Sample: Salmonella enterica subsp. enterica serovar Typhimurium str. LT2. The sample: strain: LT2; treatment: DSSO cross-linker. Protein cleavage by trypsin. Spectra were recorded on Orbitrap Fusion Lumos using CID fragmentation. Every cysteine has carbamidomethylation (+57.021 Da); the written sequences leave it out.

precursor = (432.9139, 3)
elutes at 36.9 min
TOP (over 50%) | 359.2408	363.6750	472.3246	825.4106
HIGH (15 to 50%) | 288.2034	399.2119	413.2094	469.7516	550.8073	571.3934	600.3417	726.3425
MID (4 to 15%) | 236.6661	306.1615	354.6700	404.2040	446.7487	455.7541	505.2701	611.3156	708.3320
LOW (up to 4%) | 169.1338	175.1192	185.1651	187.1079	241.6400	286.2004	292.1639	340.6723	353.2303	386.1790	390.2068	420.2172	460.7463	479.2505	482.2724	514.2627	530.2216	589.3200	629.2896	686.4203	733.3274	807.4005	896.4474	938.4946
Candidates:
1. PVREEDVIAIR (prob. 99%)
Mods: none | Formula: C56H97N17O18 | Theoretical neutral mass: 1295.7197 Da | Error: +0.1 ppm | Intensity explained: 92% | Stretches of unproven order: none
Labelled peaks: 169.1338 [a_2], 175.1192 [y_1], 236.6661 [y_4 2+], 241.6400 [b_4 2+], 286.2004 [y_5 2+], 288.2034 [y_2], 306.1615 [b_5 2+], 353.2303 [b_3], 354.6700 [b_6-H2O 2+], 359.2408 [y_3], 363.6750 [b_6 2+], 404.2040 [b_7-H2O 2+], 413.2094 [b_7 2+], 460.7463 [b_8-H2O 2+], 469.7516 [b_8 2+], 472.3246 [y_4], 482.2724 [b_4], 505.2701 [b_9 2+], 514.2627 [int(VREE)], 530.2216 [int(REED)], 550.8073 [y_9 2+], 571.3934 [y_5], 600.3417 [y_10 2+], 611.3156 [b_5], 686.4203 [y_6], 708.3320 [b_6-H2O], 726.3425 [b_6], 807.4005 [b_7-H2O], 825.4106 [b_7], 938.4946 [b_8]